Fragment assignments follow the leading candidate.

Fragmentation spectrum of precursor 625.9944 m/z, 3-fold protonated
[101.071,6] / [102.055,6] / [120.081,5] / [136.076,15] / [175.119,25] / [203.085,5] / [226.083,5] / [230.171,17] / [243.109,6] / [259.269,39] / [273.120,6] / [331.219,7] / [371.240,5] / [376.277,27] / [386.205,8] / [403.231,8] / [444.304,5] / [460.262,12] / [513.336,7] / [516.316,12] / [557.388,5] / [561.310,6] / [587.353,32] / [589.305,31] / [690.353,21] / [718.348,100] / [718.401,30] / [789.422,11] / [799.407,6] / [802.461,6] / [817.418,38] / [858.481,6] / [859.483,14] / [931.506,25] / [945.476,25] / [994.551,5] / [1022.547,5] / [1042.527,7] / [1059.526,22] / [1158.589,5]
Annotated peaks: 175.119 -> y1, 403.231 -> y3, 516.316 -> y4, 587.353 -> y5, 718.401 -> y6, 931.506 -> y8, 331.219 -> b1, 460.262 -> b2, 589.305 -> b3, 718.348 -> b4, 817.418 -> b5, 945.476 -> b6, 1059.526 -> b7, 1158.589 -> b8, 273.120 -> y2-NH3, 386.205 -> y3-NH3, 799.407 -> b5-H2O, 561.310 -> a3, 690.353 -> a4, 789.422 -> a5, 203.085 -> internal MA, 243.109 -> internal QN, 101.071 -> immonium Q, 102.055 -> immonium E, 230.171 -> cleaved tag
Peptide call: (tmt)-TEEEVQNVMAILDR
Reliability: 99%
Chemical formula: C76[13C]4H135N20[15N]O28S | Calculated monoisotopic mass: 1874.9611 Da | Precursor error: +0.2 ppm | Bond coverage: 12 of 13 | From protein: Alanine racemase 1 (alr1, P10725) | Organism: Bacillus subtilis | Precursor neutral mass: 1874.961 Da

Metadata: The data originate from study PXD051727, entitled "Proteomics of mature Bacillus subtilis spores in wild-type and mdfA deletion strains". The sample under study is from Bacillus subtilis PY79. Experimental condition: strain: PY79; material: mature spores; extract: high pH reversed-phase peptide fraction; fraction: 3. Enzymatic digestion was performed using trypsin. Acquired on Orbitrap Fusion.